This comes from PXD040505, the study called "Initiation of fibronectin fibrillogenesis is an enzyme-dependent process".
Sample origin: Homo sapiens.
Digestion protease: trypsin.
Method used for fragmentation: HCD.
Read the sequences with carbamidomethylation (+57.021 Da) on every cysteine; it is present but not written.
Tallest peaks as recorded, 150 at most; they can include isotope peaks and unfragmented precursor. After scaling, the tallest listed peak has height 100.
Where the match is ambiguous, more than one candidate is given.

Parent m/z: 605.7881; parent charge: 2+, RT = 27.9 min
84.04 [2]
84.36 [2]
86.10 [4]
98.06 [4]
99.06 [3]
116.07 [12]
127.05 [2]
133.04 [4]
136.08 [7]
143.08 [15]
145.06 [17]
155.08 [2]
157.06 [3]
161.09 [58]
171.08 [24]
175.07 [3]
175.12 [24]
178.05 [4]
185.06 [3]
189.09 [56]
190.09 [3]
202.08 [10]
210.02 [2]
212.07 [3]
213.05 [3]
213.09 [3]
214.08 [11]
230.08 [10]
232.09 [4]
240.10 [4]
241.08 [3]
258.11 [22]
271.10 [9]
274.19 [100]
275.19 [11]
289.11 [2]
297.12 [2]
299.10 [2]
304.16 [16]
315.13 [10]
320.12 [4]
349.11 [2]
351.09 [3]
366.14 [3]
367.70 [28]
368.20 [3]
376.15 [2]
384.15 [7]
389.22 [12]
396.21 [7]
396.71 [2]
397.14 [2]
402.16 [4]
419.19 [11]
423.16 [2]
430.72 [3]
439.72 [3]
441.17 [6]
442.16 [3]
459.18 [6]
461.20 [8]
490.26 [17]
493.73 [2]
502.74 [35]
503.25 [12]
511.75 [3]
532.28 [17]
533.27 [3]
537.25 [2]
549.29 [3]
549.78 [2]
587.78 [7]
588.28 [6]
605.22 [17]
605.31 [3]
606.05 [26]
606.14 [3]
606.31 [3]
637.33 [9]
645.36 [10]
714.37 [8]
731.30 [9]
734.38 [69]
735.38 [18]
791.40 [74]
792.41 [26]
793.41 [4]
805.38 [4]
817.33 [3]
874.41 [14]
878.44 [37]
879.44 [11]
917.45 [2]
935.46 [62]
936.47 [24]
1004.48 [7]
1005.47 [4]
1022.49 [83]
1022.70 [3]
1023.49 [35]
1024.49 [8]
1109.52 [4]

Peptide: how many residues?
12 residues in total.

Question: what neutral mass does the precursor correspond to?
A neutral mass of 1209.562 Da follows from (m/z − 1.00728) × 2.

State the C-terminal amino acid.
Arginine, written R.

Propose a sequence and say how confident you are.
TSSGSGPFTDVR
How sure: 99%
Other candidates: n/a

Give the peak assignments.
ion	m/z
internal SG-H2O	127.05
internal SG	145.06
internal GP	155.08
internal SS-H2O	157.06
a2	161.09
b2-H2O	171.08
internal SS	175.07
y1	175.12
b2	189.09
b2 M+1	190.09
internal GSG	202.08
internal SSG-H2O	214.08
internal SSG	232.09
b3-H2O	258.11
y2	274.19
y2 M+1	275.19
internal SGSG	289.11
b4-H2O	315.13
y6(2+)	367.70
y6(2+) M+1	368.20
y3	389.22
y7(2+)	396.21
y7(2+) M+1	396.71
b5-H2O	402.16
y8-H2O(2+)	430.72
y8(2+)	439.72
b6-H2O	459.18
internal PFTD	461.20
y4	490.26
y10-H2O(2+)	502.74
y10-H2O(2+) M+1	503.25
y10(2+)	511.75
y5	637.33
y6	734.38
y6 M+1	735.38
y7	791.40
y7 M+1	792.41
y7 M+2	793.41
y8	878.44
y8 M+1	879.44
y9-H2O	917.45
y9	935.46
y9 M+1	936.47
y10-H2O	1004.48
y10-H2O M+1	1005.47
y10	1022.49
y10 M+1	1023.49
y11	1109.52